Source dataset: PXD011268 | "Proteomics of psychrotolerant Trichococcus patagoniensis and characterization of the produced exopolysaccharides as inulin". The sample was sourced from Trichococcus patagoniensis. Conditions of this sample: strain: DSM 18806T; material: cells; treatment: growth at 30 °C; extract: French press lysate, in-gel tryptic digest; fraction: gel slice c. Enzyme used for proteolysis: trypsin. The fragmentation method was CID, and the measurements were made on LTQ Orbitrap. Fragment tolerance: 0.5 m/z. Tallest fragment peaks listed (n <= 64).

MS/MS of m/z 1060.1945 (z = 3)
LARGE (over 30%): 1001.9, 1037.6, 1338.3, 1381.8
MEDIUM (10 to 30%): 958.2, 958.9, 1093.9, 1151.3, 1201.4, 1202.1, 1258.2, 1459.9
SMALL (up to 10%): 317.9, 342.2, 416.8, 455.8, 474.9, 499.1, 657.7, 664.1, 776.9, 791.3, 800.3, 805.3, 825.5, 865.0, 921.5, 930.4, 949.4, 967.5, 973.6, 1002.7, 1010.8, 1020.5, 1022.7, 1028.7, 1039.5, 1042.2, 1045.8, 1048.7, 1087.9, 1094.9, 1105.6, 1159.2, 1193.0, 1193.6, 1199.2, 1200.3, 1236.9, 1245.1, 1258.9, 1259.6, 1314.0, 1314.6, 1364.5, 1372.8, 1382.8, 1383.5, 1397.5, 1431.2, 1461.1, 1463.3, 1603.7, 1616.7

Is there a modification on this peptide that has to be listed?
Yes: carbamidomethylation on C6.

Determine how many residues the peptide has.
29 residues.

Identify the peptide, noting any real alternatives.
IFGVSC(cam)ITNLASGMQATLNHEEVVETTTR
Probability correct: 99%

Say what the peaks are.
317.9 b3
657.7 y11(2+)
664.1 b6
800.3 y14(2+)
805.3 y7
930.4 y16(2+)
958.2 y17(2+)
967.5 y27-H2O(3+)
973.6 y27(3+)
1001.9 y18(2+)
1037.6 y19(2+)
1093.9 y20(2+)
1105.6 b10
1151.3 y21(2+)
1201.4 y22(2+)
1236.9 b23(2+)
1258.2 y23(2+)
1338.3 y24(2+)
1381.8 y25(2+)
1431.2 y26(2+)
1459.9 y27(2+)

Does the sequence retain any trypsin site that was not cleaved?
None were missed.

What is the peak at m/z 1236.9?
The peak at m/z 1236.9 belongs to b23(2+), i.e. the first 23 residues (IFGVSCITNLASGMQATLNHEEV), charge 2+.

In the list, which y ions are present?
y7, y11, y14, y16, y17, y18, y19, y20, y21, y22, y23, y24, y25, y26 and y27.